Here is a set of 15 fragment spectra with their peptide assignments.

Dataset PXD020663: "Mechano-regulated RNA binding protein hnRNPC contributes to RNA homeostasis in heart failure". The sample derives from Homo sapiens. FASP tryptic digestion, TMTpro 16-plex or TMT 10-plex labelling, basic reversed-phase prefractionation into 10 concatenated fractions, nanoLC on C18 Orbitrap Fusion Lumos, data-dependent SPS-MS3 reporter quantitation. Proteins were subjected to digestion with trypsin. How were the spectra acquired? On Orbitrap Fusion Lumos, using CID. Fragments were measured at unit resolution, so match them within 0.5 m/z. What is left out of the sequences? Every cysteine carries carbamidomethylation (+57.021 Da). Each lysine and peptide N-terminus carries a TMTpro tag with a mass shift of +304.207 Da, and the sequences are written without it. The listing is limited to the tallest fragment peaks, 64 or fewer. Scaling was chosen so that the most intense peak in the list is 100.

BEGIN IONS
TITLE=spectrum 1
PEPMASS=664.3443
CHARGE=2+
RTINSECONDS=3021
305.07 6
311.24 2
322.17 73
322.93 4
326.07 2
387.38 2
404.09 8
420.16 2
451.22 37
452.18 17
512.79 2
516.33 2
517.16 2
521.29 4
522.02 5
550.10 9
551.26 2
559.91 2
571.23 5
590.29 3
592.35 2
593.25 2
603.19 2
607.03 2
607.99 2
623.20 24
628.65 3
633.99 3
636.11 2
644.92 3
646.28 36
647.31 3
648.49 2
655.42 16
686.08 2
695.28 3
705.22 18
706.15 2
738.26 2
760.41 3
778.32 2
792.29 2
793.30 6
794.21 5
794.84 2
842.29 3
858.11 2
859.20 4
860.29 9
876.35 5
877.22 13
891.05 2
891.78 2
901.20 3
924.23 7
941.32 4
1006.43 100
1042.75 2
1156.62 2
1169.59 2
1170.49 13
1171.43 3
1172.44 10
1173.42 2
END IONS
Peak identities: 322.17 y2 +FR, 623.20 y5 +SVD, 738.26 y6 +D, 924.23 y8 +GE, 404.09 b1 +V, 590.29 b3 +GE, 705.22 b4 +D, 792.29 b5 +S, 1006.43 b7 +VD, 305.07 y2-NH3, 655.42 precursor-H2O 2+, 706.15 b4 iso1
Ranked matches: {"VGEDSVDFR": "95%"}
Elemental formula: C51[13C]7H91N13[15N]2O20 | Backbone bonds with an ion: 5 of 8 | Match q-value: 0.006 | Observed mass: 1326.674 Da

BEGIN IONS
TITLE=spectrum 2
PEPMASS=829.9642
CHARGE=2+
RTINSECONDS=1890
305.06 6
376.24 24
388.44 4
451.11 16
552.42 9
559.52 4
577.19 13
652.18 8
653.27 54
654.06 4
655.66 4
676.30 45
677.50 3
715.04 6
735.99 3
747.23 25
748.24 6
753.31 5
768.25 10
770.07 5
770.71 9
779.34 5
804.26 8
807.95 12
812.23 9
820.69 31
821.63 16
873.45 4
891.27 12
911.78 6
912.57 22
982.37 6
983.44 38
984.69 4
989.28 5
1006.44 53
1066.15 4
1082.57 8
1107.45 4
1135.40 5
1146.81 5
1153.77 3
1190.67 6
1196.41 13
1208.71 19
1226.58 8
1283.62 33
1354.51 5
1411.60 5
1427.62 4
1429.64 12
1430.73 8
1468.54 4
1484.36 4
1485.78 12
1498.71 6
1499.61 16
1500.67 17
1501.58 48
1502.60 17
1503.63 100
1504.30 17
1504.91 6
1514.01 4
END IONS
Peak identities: 451.11 y1 +K, 552.42 y2 +T, 653.27 y3 +T, 768.25 y4 +D, 912.57 y6 +GS, 983.44 y7 +A, 1082.57 y8 +V, 1196.41 y9 +N, 1283.62 y10 +S, 376.24 b1 +A, 577.19 b3 +SN, 676.30 b4 +V, 747.23 b5 +A, 804.26 b6 +G, 891.27 b7 +S, 1006.44 b8 +D, 1107.45 b9 +T, 1208.71 b10 +T, 873.45 b7-H2O, 989.28 b8-NH3, 1190.67 b10-H2O, 820.69 precursor-H2O 2+, 677.50 b4 iso1, 748.24 b5 iso1
Ranked matches: {"ASNVAGSDTTK": "99%"}
Elemental formula: C57[13C]14H121N15[15N]4O25 | Backbone bonds with an ion: 10 of 10 | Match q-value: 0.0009 | Observed mass: 1657.914 Da

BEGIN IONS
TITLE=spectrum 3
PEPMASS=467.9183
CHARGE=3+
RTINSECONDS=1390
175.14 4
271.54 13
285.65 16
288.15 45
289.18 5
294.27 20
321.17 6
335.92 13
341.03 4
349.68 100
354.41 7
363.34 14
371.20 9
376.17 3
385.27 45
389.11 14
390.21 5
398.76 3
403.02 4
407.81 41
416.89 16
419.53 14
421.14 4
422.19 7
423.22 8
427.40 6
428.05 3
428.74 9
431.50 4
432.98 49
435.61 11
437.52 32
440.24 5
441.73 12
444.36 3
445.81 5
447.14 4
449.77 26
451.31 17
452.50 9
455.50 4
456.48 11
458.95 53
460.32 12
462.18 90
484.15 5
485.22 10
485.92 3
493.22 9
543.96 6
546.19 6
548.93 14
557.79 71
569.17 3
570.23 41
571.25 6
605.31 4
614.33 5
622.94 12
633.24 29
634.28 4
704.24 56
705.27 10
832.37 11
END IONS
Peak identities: 175.14 y1 +R, 288.15 y2 +I, 546.19 y4 +EE, 633.24 y5 +S, 704.24 y6 +A, 832.37 y7 +Q, 416.89 y7 2+, 485.22 y8 2+ +H, 570.23 b2 +QH, 285.65 b2 2+, 349.68 b3 2+ +Q, 385.27 b4 2+ +A, 428.74 b5 2+ +S, 493.22 b6 2+ +E, 557.79 b7 2+ +E, 614.33 b8 2+ +I, 376.17 b4-H2O 2+, 462.18 precursor-H2O 3+, 571.25 b2 iso1, 634.28 y5 iso1, 705.27 y6 iso1
Ranked matches: {"QHQASEEIR": "99%"}
Elemental formula: C52[13C]7H97N17[15N]2O20 | Backbone bonds with an ion: 8 of 8 | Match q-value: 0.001 | Observed mass: 1400.733 Da

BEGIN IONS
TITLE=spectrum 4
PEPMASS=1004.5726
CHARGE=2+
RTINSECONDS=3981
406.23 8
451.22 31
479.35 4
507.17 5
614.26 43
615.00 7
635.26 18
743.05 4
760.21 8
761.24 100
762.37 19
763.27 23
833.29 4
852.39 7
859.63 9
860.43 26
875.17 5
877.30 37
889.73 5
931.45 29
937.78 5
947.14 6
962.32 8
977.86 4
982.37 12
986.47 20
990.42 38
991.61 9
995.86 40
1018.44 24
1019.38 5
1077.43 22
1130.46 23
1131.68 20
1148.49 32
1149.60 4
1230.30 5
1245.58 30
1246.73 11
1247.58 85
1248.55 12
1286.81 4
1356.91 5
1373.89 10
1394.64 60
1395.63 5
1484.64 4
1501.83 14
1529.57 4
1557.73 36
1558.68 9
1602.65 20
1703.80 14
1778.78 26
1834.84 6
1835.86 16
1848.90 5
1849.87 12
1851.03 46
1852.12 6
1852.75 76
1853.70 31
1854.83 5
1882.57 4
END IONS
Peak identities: 451.22 y1 +K, 614.26 y2 +Y, 761.24 y3 +F, 860.43 y4 +V, 931.45 y5 +A, 1018.44 y6 +S, 1245.58 y8 +NI, 1501.83 y10 +QQ, 1602.65 y11 +T, 406.23 b1 +T, 507.17 b2 +T, 635.26 b3 +Q, 763.27 b4 +Q, 877.30 b5 +N, 990.42 b6 +I, 1077.43 b7 +S, 1148.49 b8 +A, 1247.58 b9 +V, 1394.64 b10 +F, 1557.73 b11 +Y, 1484.64 y10-NH3, 1130.46 b8-H2O, 995.86 precursor-H2O 2+, 762.37 y3 iso1, 991.61 b6 iso1, 1019.38 y6 iso1, 1149.60 b8 iso1, 1246.73 y8 iso1, 1248.55 b9 iso1, 1395.63 b10 iso1, 1558.68 b11 iso1
Ranked matches: {"TTQQNISAVFYK": "99%"}
Elemental formula: C79[13C]14H148N18[15N]4O26 | Backbone bonds with an ion: 11 of 11 | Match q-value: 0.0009 | Observed mass: 2007.131 Da

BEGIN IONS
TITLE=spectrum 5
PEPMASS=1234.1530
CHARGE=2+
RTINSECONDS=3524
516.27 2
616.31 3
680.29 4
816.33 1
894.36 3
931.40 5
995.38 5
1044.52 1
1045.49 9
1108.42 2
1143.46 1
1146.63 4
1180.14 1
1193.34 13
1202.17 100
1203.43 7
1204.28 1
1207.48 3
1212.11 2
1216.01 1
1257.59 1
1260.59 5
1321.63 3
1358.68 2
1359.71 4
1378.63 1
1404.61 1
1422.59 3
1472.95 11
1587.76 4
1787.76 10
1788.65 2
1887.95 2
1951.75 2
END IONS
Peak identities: 1045.49 y6, 1146.63 y7 +T, 1260.59 y8 +N, 1359.71 y9 +V, 1472.95 y10 +I, 1587.76 y11 +D, 1787.76 y13 +AE, 894.36 y13 2+, 680.29 b3 +M(+15.99)LD, 995.38 b6 +AED, 1108.42 b7 +I, 1207.48 b8 +V, 1321.63 b9 +N, 1422.59 b10 +T, 931.40 y5-NH3, 1404.61 b10-H2O, 1788.65 y13 iso1
Ranked matches: {"M(+15.99)LDAEDIVNTPKPDER": "99%"}
Elemental formula: C93[13C]14H177N23[15N]4O36S | Backbone bonds with an ion: 7 of 15 | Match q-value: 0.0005 | Observed mass: 2466.291 Da

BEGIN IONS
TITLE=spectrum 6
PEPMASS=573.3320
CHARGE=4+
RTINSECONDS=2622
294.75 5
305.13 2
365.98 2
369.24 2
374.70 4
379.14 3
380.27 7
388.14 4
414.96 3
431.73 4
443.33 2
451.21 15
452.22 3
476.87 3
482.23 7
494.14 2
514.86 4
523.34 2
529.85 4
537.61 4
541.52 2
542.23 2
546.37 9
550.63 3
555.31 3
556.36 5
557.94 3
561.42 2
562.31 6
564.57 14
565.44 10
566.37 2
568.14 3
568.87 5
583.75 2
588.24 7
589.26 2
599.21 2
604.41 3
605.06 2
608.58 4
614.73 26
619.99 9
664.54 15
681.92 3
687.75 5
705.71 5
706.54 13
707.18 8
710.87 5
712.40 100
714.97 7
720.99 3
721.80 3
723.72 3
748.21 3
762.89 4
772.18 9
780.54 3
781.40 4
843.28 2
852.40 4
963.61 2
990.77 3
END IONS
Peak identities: 451.21 y1 +K, 588.24 y2 +H, 614.73 b6 2+, 664.54 b7 2+ +V, 772.18 b9 2+ +TN, 452.22 y1 iso1, 589.26 y2 iso1
Ranked matches: {"KSYAAVVTNCHK": "99%"}
Elemental formula: C83[13C]21H171N21[15N]6O27S | Backbone bonds with an ion: 5 of 11 | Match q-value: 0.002 | Observed mass: 2289.299 Da

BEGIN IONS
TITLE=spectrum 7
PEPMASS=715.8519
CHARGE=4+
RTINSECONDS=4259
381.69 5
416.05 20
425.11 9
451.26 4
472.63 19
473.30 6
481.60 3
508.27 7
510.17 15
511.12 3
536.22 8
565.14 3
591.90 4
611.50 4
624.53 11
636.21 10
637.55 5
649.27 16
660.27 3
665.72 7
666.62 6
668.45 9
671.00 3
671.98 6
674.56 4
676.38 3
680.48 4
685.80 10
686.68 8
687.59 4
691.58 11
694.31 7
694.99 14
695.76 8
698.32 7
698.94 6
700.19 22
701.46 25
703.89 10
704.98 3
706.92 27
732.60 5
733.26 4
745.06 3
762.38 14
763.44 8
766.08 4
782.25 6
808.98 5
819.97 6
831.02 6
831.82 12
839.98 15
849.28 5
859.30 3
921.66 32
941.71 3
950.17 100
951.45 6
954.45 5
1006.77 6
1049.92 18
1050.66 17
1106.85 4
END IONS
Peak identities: 565.14 y4, 636.21 y5 +A, 668.45 y11 2+, 782.25 y13 2+ +VE, 839.98 y14 2+ +D, 921.66 y15 2+ +Y, 1049.92 y18 2+ +SLG, 536.22 b2 +AC, 649.27 b3 +L, 762.38 b4 +I, 508.27 a2, 950.17 y16 2+ or y8
Ranked matches: {"ACLISLGYDVENDRQGEAEFNR": "99%"}
Elemental formula: C115[13C]7H191N33[15N]2O42S | Backbone bonds with an ion: 9 of 21 | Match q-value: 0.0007 | Observed mass: 2859.378 Da

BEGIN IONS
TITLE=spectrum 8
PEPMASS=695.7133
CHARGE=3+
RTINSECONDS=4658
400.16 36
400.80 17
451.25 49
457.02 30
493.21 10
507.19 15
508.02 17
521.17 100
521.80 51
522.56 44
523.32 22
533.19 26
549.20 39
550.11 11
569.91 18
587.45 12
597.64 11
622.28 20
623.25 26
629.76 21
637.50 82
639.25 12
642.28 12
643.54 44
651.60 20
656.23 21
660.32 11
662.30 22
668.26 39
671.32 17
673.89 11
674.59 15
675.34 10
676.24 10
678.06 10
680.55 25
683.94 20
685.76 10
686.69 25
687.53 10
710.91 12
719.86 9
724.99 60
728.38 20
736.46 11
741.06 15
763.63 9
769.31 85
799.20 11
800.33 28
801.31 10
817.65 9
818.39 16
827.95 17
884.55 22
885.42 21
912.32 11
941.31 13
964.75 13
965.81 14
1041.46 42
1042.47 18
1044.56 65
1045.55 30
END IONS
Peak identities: 451.25 y1 +K, 637.50 y2 +W, 800.33 y3 +Y, 1044.56 y5 +PF, 587.45 y6 2+ +E, 769.31 y9 2+ +LHL, 549.20 b2 +ED, 662.30 b3 +L, 400.16 b4 2+ +H, 1041.46 b6 +LE, 569.91 b7 2+ +P, 643.54 b8 2+ +F, 724.99 b9 2+ +Y, 521.17 b6 2+ or a2, 550.11 b2 iso1, 801.31 y3 iso1, 1042.47 b6 iso1, 1045.55 y5 iso1
Ranked matches: {"EDLHLEPFYWK": "99%"}
Elemental formula: C88[13C]14H147N17[15N]4O25 | Backbone bonds with an ion: 9 of 10 | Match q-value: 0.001 | Observed mass: 2084.118 Da

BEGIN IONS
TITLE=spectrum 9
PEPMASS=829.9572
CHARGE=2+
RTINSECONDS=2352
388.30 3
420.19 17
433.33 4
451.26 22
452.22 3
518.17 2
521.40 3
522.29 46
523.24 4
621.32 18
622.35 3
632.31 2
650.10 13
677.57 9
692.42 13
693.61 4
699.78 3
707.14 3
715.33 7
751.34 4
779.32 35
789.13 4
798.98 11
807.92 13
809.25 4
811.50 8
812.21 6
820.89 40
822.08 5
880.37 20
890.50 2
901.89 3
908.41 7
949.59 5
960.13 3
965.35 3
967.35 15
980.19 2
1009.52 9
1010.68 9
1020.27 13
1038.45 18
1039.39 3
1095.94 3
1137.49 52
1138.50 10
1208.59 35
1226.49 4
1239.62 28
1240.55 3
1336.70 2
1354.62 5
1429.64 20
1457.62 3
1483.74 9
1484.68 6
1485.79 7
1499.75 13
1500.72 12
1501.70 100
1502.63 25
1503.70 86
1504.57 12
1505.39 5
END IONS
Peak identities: 451.26 y1 +K, 522.29 y2 +A, 621.32 y3 +V, 692.42 y4 +A, 779.32 y5 +S, 908.41 y6 +E, 1009.52 y7 +T, 1239.62 y9 +TE, 420.19 b1 +D, 650.10 b3 +TE, 751.34 b4 +T, 880.37 b5 +E, 967.35 b6 +S, 1038.45 b7 +A, 1137.49 b8 +V, 1208.59 b9 +A, 433.33 y1-H2O, 890.50 y6-H2O, 632.31 b3-H2O, 820.89 precursor-H2O 2+, 452.22 y1 iso1, 523.24 y2 iso1, 693.61 y4 iso1, 1039.39 b7 iso1, 1240.55 y9 iso1
Ranked matches: {"DTETESAVAK": "99%"}
Elemental formula: C58[13C]14H121N13[15N]4O26 | Backbone bonds with an ion: 8 of 9 | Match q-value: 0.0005 | Observed mass: 1657.900 Da

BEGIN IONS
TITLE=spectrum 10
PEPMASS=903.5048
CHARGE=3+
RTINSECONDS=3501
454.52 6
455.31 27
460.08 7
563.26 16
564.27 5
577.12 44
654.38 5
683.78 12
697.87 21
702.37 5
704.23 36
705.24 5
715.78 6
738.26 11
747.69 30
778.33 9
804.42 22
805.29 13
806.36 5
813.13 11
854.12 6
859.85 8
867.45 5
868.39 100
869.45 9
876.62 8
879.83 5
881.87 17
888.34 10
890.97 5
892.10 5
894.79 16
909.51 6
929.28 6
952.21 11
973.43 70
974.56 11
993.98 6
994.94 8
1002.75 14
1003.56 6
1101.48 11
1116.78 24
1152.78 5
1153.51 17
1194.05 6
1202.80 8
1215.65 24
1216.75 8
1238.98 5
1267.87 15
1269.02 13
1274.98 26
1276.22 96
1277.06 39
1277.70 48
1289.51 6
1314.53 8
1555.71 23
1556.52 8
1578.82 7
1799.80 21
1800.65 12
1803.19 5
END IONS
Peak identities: 460.08 y4, 704.23 y6 +PF, 805.29 y7 +T, 973.43 y9 +PA, 1101.48 y10 +Q, 1215.65 y11 +N, 1314.53 y12 +V, 1555.71 y15 +PGS, 778.33 y15 2+, 1799.80 y17 +PF, 1116.78 y18 2+ +K, 909.51 b3 +TAK, 455.31 b3 2+, 1153.51 b5 +PF, 577.12 b5 2+, 654.38 b7 2+ +PG, 697.87 b8 2+ +S, 747.69 b9 2+ +V, 804.42 b10 2+ +N, 868.39 b11 2+ +Q, 952.21 b13 2+ +PA, 1002.75 b14 2+ +T, 1267.87 b19 2+, 993.98 b14-H2O 2+, 859.85 b11-NH3 2+ or b11-H2O 2+, 705.24 y6 iso1, 806.36 y7 iso1, 974.56 y9 iso1, 1216.75 y11 iso1, 1556.52 y15 iso1, 1800.65 y17 iso1
Ranked matches: {"TAKPFPGSVNQPATPFSPTR": "99%"}
Elemental formula: C111[13C]14H196N28[15N]4O34 | Backbone bonds with an ion: 12 of 19 | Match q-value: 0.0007 | Observed mass: 2707.493 Da

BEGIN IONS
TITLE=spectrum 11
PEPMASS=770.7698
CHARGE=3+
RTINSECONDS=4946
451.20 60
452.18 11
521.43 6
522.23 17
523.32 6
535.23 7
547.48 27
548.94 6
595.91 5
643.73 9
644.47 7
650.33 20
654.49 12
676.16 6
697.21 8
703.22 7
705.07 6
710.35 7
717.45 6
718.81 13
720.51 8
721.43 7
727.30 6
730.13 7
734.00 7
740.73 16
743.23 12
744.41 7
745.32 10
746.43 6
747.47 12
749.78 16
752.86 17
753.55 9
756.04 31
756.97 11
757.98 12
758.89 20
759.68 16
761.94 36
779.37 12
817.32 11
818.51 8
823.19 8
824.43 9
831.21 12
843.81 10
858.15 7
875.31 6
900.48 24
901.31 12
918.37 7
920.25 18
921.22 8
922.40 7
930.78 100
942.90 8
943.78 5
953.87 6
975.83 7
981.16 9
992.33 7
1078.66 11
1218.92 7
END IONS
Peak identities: 451.20 y1 +K, 522.23 y2 +A, 650.33 y3 +Q, 779.37 y4 +E, 697.21 y10 2+, 747.47 y11 2+ +T, 817.32 b5, 918.37 b6 +T, 930.78 b15 2+, 900.48 b6-H2O, 643.73 b10-H2O 2+, 452.18 y1 iso1, 523.32 y2 iso1, 901.31 b6-H2O iso1
Ranked matches: {"GVGWLTEGSLNLEQAK": "90%"}
Elemental formula: C91[13C]14H170N22[15N]4O31 | Backbone bonds with an ion: 6 of 15 | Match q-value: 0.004 | Observed mass: 2309.288 Da

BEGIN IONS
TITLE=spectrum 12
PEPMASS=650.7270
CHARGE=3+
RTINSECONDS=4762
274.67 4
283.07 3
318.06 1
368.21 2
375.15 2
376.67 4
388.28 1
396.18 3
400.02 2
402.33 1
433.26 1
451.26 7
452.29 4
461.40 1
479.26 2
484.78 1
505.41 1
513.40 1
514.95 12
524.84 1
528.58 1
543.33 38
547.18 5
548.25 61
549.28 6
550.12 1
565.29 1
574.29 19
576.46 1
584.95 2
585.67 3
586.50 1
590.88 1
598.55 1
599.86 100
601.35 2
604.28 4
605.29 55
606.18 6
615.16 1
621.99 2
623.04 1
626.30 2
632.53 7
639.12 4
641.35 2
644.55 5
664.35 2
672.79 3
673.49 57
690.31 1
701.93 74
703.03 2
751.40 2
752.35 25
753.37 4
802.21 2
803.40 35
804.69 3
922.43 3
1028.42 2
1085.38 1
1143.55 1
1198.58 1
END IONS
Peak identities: 451.26 y1 +K, 548.25 y2 +P, 274.67 y2 2+, 605.29 y3 +G, 752.35 y4 +F, 376.67 y4 2+, 922.43 y6 +GL, 574.29 y9 2+ +PGA, 803.40 b6, 479.26 b8 2+ +PG, 514.95 b9 2+ +A, 543.33 b10 2+ +G, 1198.58 b11 +L, 599.86 b11 2+, 673.49 b12 2+ +F, 701.93 b13 2+ +G, 549.28 y2 iso1, 606.18 y3 iso1, 753.37 y4 iso1
Ranked matches: {"TVAGGLPGAGLFGPK": "99%"}
Elemental formula: C78[13C]14H150N18[15N]4O23 | Backbone bonds with an ion: 8 of 14 | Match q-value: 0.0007 | Observed mass: 1949.159 Da

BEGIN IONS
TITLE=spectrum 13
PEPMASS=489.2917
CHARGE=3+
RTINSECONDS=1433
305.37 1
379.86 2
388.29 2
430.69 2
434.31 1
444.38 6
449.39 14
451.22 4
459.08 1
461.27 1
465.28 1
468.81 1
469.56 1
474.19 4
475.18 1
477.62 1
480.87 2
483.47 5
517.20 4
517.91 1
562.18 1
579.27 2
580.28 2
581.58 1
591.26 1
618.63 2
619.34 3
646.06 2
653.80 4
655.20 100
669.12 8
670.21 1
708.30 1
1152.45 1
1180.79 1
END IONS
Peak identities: 451.22 y1 +K, 579.27 y2 +Q, 379.86 b4 2+, 444.38 b5 2+ +E, 483.47 precursor-H2O 3+
Ranked matches: {"RPAEEQK": "90%"}
Elemental formula: C51[13C]14H110N14[15N]4O19 | Backbone bonds with an ion: 3 of 6 | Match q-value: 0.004 | Observed mass: 1464.853 Da

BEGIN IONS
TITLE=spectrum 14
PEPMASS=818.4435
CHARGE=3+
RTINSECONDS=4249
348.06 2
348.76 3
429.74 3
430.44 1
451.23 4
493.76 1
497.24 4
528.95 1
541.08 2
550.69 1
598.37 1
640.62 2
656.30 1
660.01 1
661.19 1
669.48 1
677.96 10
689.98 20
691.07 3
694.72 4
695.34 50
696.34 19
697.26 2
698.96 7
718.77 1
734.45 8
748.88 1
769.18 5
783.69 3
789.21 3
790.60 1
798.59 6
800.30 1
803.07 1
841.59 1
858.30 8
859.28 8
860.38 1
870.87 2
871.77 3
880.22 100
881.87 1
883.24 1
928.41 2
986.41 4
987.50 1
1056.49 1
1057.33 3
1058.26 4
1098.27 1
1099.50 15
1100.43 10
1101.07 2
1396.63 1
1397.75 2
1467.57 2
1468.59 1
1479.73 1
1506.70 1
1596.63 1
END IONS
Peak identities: 451.23 y1 +K, 695.34 y3 +PF, 348.06 y3 2+, 858.30 y4 +Y, 429.74 y4 2+, 986.41 y5 +Q, 1057.33 y6 +A, 677.96 y9 2+ +PTV, 769.18 b4, 1099.50 b7 +NSE, 1396.63 b10 +PTV, 698.96 b10 2+, 734.45 b11 2+ +A, 798.59 b12 2+ +Q, 880.22 b13 2+ +Y, 689.98 b10-H2O 2+, 789.21 b12-H2O 2+, 870.87 b13-H2O 2+, 696.34 y3 iso1, 987.50 y5 iso1, 1100.43 b7 iso1
Ranked matches: {"STYLNSEPTVAQYPFK": "99%"}
Elemental formula: C101[13C]14H175N21[15N]4O33 | Backbone bonds with an ion: 7 of 15 | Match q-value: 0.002 | Observed mass: 2452.309 Da

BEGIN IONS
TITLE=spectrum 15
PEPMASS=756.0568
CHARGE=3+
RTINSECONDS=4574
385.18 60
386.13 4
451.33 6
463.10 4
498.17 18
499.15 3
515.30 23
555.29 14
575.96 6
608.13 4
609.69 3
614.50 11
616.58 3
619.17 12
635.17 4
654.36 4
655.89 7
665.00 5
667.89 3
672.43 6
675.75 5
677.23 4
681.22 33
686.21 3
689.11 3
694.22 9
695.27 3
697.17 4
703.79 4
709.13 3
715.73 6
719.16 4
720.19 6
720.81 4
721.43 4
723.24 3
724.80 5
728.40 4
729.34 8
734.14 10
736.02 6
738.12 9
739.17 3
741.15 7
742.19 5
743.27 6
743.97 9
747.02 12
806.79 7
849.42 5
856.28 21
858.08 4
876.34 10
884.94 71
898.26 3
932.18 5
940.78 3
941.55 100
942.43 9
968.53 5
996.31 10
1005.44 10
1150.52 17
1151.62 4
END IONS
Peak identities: 385.18 y3 +PLR, 498.17 y4 +I, 555.29 y5 +G, 654.36 y6 +V, 515.30 y9 2+ +MDE, 849.42 b5, 1150.52 b8 +SDV, 619.17 b9 2+ +S, 856.28 b13 2+, 884.94 b14 2+ +G, 941.55 b15 2+ +I, 876.34 b14-H2O 2+ or b14-NH3 2+, 386.13 y3 iso1, 499.15 y4 iso1, 1151.62 b8 iso1
Ranked matches: {"STQDLSDVSMDEVGIPLR": "99%"}
Elemental formula: C89[13C]7H161N23[15N]2O35S | Backbone bonds with an ion: 7 of 17 | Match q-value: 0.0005 | Observed mass: 2265.149 Da